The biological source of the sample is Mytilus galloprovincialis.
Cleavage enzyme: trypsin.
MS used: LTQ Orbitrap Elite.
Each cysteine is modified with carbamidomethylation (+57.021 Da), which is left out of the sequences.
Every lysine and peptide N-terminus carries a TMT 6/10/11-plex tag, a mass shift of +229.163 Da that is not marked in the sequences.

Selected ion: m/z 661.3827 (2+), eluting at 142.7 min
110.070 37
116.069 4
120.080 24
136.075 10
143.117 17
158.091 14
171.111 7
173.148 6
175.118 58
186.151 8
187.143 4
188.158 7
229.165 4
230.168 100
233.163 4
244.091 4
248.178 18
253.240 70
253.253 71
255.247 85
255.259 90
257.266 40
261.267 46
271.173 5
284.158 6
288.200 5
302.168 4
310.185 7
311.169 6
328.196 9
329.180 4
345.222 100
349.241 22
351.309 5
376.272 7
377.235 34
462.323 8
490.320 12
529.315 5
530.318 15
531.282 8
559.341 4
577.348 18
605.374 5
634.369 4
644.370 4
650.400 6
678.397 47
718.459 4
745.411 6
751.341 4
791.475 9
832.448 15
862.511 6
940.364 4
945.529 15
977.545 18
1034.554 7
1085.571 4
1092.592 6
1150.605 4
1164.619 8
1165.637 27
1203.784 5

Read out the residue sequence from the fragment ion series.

The precursor ion (m/z 661.3827, charge 2+) has a neutral mass of 1320.751 Da.

From a start of water plus a proton (19.018), the y ions read from the C-terminal end:
y1 175.118: +156.100 = R
y2 288.200: +113.082 = L/I
y3 345.222: +57.022 = G
y(n) 531.282: +186.060 = tentatively W, or A + D, or E + G, order unknown
y(n) 644.370: +113.088 = L/I
y(n) 745.411: +101.041 = T
y(n) 832.448: +87.037 = S
y(n) 945.529: +113.081 = L/I
Step from the last y ion to MH+: 376.23 = F with the terminal +229.16

The b series is read from the N-terminus and starts from a proton (1.007):
b1 377.235: +376.228 = F with the terminal +229.16
b2 490.320: +113.085 = L/I
b3 577.348: +87.028 = S
b4 678.397: +101.049 = T
b5 791.475: +113.078 = L/I
b6 862.511: +71.036 = A
b7 977.545: +115.034 = D
b8 1034.554: +57.009 = G
From the last b ion to the whole peptide (MH+ - H2O): 269.19 = tentatively L/I + R, order unknown

So the match is FLSTIADGIR, and its mass works out to 1320.760 Da. These steps cannot tell L from I.

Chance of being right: 0.99
Assigned peaks: 230.17 tag ion, 345.22 y3, 175.12 y1, 678.40 b4, 377.24 b1, 120.08 imm F, 349.24 a1, 577.35 b3, 977.55 b7, 945.53 y9, 832.45 y8, 158.09 y1-NH3, 490.32 b2, 328.20 y3-NH3, 791.48 b5, 531.28 y5, 462.32 a2, 1034.55 b8, 284.16 internal-LST-H2O, 745.41 y7, 862.51 b6, 650.40 a4, 288.20 y2, 271.17 y2-NH3, 644.37 y6, 302.17 internal-LST, 244.09 internal-ADG, 559.34 b3-H2O